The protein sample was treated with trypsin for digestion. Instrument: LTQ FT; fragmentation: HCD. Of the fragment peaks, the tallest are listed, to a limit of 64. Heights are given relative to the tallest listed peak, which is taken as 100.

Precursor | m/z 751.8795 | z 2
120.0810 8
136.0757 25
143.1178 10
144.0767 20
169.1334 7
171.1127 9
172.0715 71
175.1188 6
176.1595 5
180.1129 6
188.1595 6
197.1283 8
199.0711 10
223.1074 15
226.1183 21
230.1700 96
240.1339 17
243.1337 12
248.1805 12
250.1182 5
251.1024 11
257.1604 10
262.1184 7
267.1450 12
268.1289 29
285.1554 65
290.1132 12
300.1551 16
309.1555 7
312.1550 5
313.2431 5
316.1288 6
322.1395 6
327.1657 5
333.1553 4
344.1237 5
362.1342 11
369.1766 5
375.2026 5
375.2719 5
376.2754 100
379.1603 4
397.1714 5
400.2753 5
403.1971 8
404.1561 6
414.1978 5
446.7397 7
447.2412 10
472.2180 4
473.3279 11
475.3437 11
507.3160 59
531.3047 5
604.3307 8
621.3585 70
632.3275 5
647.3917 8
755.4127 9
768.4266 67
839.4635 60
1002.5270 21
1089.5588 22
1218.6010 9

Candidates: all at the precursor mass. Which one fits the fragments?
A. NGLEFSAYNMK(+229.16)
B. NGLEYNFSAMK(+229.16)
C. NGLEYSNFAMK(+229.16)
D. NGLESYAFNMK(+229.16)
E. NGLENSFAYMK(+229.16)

D - NGLESYAFNMK(+229.16). Count the b and y ions that match: 8 for A, 7 for B, 8 for C, 11 for D and 7 for E.

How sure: 0.99
Ions assigned:
376.2754	y1 +K(+229.16)
507.3160	y2 +M
621.3585	y3 +N
768.4266	y4 +F
839.4635	y5 +A
1002.5270	y6 +Y
1089.5588	y7 +S
1218.6010	y8 +E
172.0715	b2 +NG
285.1554	b3 +L
414.1978	b4 +E
604.3307	y3-NH3
267.1450	b3-H2O
268.1289	b3-NH3
397.1714	b4-NH3
144.0767	a2
257.1604	a3
143.1178	int GL-CO
171.1127	int GL
223.1074	int SY-CO
243.1337	int LE
251.1024	int SY
262.1184	int FN
300.1551	int GLE
322.1395	int SYA
333.1553	int AFN
120.0810	Imm-F
136.0757	Imm-Y
230.1700	whole tag